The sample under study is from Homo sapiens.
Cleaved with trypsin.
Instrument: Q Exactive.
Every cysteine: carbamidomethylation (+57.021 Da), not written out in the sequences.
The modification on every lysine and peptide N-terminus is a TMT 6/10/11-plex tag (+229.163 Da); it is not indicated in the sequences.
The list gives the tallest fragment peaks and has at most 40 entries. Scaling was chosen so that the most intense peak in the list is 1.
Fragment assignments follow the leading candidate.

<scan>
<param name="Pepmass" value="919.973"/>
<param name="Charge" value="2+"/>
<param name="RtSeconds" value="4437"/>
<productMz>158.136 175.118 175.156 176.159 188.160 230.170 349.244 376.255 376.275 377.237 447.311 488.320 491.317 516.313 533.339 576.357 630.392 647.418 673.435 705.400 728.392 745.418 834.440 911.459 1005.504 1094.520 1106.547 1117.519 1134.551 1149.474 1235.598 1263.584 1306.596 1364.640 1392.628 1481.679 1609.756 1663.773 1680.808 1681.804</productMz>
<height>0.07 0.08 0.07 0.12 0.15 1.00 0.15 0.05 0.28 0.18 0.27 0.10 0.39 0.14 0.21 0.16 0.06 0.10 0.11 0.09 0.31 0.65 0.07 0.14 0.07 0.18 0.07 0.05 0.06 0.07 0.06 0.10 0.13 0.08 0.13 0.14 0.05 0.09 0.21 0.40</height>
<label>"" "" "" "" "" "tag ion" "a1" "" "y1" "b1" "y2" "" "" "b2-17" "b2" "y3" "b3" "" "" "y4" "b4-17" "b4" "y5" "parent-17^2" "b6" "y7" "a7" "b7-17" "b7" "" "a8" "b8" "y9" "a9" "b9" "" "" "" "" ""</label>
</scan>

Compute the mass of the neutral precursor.
1837.931 Da, obtained as 2 × (m/z − 1.00728).

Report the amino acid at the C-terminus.
Lysine (K).

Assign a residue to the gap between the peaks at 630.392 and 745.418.
The gap is 115.026, which matches aspartate (D), residue mass 115.027.

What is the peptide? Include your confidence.
FRPDMEEEEAK
Assignment confidence: 99%

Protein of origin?
Proteasome subunit beta type-7 (PSMB7, Q99436), residues 185 to 195.